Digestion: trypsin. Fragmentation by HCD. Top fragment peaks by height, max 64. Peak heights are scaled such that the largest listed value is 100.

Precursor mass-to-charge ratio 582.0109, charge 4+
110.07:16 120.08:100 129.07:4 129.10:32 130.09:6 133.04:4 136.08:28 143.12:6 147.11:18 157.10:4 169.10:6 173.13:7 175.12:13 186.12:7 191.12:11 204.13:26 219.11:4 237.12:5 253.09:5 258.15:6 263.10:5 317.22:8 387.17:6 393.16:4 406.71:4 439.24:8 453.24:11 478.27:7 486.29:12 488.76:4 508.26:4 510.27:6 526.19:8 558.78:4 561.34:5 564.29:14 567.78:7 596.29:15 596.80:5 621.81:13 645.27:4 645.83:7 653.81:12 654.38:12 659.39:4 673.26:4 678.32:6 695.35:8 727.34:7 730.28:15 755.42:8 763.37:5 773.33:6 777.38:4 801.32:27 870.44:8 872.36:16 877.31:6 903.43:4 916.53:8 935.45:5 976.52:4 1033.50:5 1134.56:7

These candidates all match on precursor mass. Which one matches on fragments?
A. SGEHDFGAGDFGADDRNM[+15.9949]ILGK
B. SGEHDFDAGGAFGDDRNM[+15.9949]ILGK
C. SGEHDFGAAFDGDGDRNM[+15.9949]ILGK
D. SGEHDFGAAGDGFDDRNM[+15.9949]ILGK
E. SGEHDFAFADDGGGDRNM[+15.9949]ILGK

Which one? C, SGEHDFGAAFDGDGDRNM[+15.9949]ILGK. Matched b and y fragment ions: 7 for A, 7 for B, 14 for C, 9 for D and 6 for E.

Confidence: almost certain, 99%
Assignments:
Imm-H	110.07
Imm-F	120.08
internal-GA	129.07
y1-H2O+	129.10
y1-NH3+	130.09
y1+	147.11
y2-H2O+	186.12
internal-AF-CO	191.12
y2+	204.13
internal-AF	219.11
internal-HD	253.09
internal-DF	263.10
y3+	317.22
y9-CH4SO++	478.27
y9++	510.27
b5+	526.19
y10-H2O++	558.78
y11-CH4SO++	564.29
y10++	567.78
y11++	596.29
y12-CH4SO++	621.81
y12++	653.81
b6+	673.26
y13++	727.34
b7+	730.28
b8+	801.32
b9+	872.36
y10+	1134.56